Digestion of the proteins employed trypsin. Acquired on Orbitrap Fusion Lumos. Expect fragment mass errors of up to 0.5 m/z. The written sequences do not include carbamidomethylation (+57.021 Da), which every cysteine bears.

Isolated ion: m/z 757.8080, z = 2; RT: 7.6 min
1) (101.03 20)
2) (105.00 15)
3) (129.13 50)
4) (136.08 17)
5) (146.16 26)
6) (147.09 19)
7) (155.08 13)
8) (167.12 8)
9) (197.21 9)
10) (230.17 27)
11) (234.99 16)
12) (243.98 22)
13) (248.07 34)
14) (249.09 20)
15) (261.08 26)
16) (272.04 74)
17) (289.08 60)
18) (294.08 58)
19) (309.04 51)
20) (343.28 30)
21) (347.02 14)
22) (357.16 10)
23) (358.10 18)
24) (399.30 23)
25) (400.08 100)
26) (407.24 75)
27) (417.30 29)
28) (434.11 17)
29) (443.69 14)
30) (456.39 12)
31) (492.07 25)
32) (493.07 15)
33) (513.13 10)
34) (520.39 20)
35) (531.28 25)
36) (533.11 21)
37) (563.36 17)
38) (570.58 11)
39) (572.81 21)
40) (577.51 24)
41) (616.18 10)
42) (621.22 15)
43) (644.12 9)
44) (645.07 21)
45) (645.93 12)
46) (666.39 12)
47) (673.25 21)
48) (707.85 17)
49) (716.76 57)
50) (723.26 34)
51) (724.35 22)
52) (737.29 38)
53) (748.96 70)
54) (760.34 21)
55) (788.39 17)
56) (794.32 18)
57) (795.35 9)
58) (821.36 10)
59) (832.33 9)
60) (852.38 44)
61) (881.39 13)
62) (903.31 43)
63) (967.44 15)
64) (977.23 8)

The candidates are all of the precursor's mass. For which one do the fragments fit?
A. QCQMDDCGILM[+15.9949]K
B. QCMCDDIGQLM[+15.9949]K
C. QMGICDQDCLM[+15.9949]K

(A)
Matches among the b and y ions: 10 for A, 4 for B and 3 for C.

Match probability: 99%
Peak labels: 294.08 is y2 | 407.24 is y3 | 520.39 is y4 | 577.51 is y5 | 737.29 is y6 | 852.38 is y7 | 967.44 is y8 | 289.08 is b2 | 417.30 is b3 | 129.13 is y1-H2O | 272.04 is b2-NH3 | 400.08 is b3-NH3 | 531.28 is b4-NH3 | 645.07 is b5-H2O | 977.23 is b8-H2O | 101.03 is a1 | 261.08 is a2 | 748.96 is prec-H2O²⁺